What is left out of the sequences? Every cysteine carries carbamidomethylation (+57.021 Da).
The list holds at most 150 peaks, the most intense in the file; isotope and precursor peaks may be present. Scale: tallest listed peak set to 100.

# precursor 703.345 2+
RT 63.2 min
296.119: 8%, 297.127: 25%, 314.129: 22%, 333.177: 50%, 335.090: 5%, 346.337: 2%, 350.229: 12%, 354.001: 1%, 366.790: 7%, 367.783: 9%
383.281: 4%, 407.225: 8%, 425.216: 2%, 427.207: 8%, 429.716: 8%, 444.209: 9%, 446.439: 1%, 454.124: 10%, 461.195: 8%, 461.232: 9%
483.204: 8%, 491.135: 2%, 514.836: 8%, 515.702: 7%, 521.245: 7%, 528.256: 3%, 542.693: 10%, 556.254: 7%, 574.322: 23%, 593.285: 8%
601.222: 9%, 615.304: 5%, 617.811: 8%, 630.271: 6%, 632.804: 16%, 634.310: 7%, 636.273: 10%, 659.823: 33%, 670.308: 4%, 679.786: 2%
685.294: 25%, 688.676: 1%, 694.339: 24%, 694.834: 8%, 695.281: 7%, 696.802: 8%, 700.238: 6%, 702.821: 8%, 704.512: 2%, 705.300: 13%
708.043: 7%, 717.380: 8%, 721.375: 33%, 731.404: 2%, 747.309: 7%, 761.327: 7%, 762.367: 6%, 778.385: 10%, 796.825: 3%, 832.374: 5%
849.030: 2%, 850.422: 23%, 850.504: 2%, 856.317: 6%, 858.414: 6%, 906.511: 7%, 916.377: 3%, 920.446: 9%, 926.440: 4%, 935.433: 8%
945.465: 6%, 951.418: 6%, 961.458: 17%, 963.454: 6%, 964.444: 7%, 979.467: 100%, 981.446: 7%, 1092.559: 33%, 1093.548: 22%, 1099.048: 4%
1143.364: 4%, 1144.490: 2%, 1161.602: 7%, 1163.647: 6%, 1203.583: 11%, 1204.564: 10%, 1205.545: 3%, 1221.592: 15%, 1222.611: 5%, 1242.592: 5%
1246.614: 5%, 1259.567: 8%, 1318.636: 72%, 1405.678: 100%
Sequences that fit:
#1 SPEIEEFLQGEK, 0.99
Molecular formula: C62H96N14O23 | Monoisotopic mass: 1404.6773 Da | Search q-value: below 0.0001 | Species: Bos taurus
Peak assignments:
333.177 → y3
461.232 → y4
574.322 → y5
721.375 → y6
850.422 → y7
979.467 → y8
1092.559 → y9
1221.592 → y10
1318.636 → y11
659.823 → y11++
314.129 → b3
427.207 → b4
556.254 → b5
685.294 → b6
832.374 → b7
945.465 → b8
1259.567 → b11
444.209 → y4-NH3
961.458 → y8-H2O
1203.583 → y10-H2O
1204.564 → y10-NH3
296.119 → b3-H2O
694.339 → precursor-H2O++
1405.678 → precursor

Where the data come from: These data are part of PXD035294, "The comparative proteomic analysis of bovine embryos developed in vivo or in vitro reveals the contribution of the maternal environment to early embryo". The origin of the sample is Bos taurus. The sample: material: pool of 4 embryos; time: 4-6 cell stage. Digest: trypsin. Measured on timsTOF.